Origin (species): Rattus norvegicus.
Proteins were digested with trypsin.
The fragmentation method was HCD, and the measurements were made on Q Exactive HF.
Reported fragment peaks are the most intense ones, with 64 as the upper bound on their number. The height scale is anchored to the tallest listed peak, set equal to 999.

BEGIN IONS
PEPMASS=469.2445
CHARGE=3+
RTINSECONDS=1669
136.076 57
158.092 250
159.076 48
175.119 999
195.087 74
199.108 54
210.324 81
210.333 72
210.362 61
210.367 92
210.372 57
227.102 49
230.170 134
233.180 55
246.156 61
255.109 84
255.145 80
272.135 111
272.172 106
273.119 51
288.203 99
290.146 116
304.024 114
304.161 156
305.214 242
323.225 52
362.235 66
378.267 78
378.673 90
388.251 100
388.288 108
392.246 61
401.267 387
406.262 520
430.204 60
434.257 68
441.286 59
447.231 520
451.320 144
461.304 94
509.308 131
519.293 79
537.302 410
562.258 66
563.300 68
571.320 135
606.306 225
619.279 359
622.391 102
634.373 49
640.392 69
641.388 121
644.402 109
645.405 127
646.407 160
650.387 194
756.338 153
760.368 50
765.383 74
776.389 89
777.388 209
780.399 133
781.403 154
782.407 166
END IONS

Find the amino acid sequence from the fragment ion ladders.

Since the precursor at m/z 469.2445 has charge 3+, its neutral mass is 1404.712 Da.

y fragments, read from the C-terminus, starting with one water and one proton (19.018):
y1 175.119: +156.101 = R
y(n) 447.231: +272.112 = a gap, left open
y(n) 562.258: +115.027 = D
y(n) 619.279: +57.021 = G
y(n) 756.338: +137.059 = H
Last y ion to whole peptide (MH+): 649.38 = a gap, left open

From the N-terminus, the b series, with one proton (1.007) as its origin:
b1 406.262: +405.255 = T with the terminal +304.21
b2 537.302: +131.040 = M
b3 650.387: +113.085 = L/I

What the steps support is [+304.2071]-TMLHGD[gap 272.112]R; they leave the rest open. Read L as L or I.

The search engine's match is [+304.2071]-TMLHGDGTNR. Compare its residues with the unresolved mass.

The gap of 272.112 is GTN, calculated 272.112.
The peptide's calculated mass is 1404.710 Da.

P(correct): 0.99
Matched peaks:
| m/z | ion |
|---|---|
| 175.119 | y1 |
| 447.231 | y4 |
| 562.258 | y5 |
| 619.279 | y6 |
| 756.338 | y7 |
| 378.673 | y7²⁺ |
| 406.262 | b1 |
| 537.302 | b2 |
| 650.387 | b3 |
| 158.092 | y1-NH3 |
| 272.135 | y2-NH3 |
| 430.204 | y4-NH3 |
| 273.119 | y5-NH3²⁺ |
| 519.293 | b2-H2O |
| 378.267 | a1 |
| 509.308 | a2 |
| 622.391 | a3 |
| 159.076 | GT internal |
| 195.087 | HG internal |
| 305.214 | cleaved tag |